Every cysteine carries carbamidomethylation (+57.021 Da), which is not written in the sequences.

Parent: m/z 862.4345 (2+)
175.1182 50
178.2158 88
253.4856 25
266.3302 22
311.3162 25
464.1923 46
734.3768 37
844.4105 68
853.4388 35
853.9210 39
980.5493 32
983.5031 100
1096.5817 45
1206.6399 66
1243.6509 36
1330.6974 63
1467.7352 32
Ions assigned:
y1 +R 175.1182
y9 983.5031
y10 +I 1096.5817
y11 +F 1243.6509
y12 +S 1330.6974
y13 +H 1467.7352
y13(2+) 734.3768
b4-NH3 464.1923
p-H2O(2+) 853.4388
p-NH3(2+) 853.9210
Ranked matches:
- QQHSFIGSTNNHVVR (confidence 90%)
Formula: C73H114N26O23
Monoisotopic mass: 1722.8550 Da
Error: -0.3 ppm
Intensity explained: 60%
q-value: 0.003

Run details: Derived from Homo sapiens. Digestion was done with trypsin. Run on Orbitrap Fusion Lumos.